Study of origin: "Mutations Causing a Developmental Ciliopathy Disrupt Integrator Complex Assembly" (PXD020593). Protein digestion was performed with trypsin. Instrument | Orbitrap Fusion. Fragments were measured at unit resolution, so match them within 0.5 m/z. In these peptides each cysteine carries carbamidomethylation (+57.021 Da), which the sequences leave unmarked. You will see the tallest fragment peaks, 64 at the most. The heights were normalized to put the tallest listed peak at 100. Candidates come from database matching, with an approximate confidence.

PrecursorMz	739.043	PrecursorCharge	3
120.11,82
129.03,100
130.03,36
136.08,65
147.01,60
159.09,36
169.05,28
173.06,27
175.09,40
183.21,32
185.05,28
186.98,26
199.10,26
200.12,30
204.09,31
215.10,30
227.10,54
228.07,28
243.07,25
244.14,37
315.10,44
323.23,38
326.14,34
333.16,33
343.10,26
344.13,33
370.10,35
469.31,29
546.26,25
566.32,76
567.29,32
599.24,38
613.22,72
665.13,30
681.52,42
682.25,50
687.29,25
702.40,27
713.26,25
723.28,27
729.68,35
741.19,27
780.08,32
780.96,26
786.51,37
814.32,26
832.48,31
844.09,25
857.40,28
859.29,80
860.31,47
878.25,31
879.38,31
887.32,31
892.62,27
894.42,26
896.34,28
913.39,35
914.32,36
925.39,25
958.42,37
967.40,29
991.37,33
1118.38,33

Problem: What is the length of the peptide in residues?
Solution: 21 residues in total.

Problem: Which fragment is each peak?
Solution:
147.01,y1
204.09,y2
333.16,y3
546.26,y5
859.29,y8
958.42,y9
1118.38,y10
599.24,b6
814.32,b8
913.39,b9
892.62,b17++
129.03,y1-H2O
896.34,b9-NH3
186.98,y2-NH3 or b4++
860.31,y8 isotope

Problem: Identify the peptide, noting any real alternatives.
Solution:
  GSNINISQVIACVGQQNVEGK (very high, 99%)

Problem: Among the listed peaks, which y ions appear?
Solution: y1, y2, y3, y5, y8, y9 and y10.

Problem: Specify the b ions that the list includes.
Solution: b6, b8, b9 and b17.

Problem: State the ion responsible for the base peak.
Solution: The signal at m/z 129.03 is annotated y1-H2O: the last residue (K), charge 1+ after loss of water.